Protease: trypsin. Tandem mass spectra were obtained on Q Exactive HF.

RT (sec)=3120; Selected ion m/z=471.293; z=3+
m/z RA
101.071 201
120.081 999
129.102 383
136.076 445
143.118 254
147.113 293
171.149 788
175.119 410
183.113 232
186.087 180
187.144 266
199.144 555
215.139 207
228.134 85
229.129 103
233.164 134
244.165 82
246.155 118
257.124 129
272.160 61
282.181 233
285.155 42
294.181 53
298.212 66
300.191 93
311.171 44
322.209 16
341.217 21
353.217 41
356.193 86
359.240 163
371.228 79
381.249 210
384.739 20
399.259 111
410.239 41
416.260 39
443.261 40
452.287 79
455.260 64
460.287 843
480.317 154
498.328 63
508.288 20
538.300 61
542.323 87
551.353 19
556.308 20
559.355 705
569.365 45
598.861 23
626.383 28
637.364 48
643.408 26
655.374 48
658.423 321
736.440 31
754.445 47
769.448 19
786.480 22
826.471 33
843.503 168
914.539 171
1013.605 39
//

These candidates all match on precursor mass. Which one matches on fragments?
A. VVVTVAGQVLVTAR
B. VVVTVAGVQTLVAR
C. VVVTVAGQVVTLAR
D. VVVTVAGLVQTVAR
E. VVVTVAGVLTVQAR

Candidate C.

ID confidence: secure, 99%
Fragment annotation: 101.071 is Imm-Q | 171.149 is a2 | 175.119 is y1 | 186.087 is GQ internal | 187.144 is TL-CO internal | 199.144 is b2 | 215.139 is TL internal | 228.134 is QV internal | 229.129 is y2-NH3 | 246.155 is y2 | 257.124 is AGQ internal | 272.160 is TVA internal | 282.181 is VVT-H2O internal | 285.155 is GQV internal | 298.212 is b3 | 300.191 is VVT internal | 356.193 is VAGQ internal | 359.240 is y3 | 371.228 is VTVA internal | 381.249 is b4-H2O | 384.739 is y7-H2O²⁺ | 399.259 is b4 | 443.261 is y4-NH3 | 460.287 is y4 | 480.317 is b5-H2O | 498.328 is b5 | 542.323 is y5-NH3 | 551.353 is b6-H2O | 559.355 is y5 | 569.365 is b6 | 626.383 is b7 | 658.423 is y6 | 736.440 is b8-H2O | 754.445 is b8 | 769.448 is y7-NH3 | 786.480 is y7 | 826.471 is y8-NH3 | 843.503 is y8 | 914.539 is y9 | 1013.605 is y10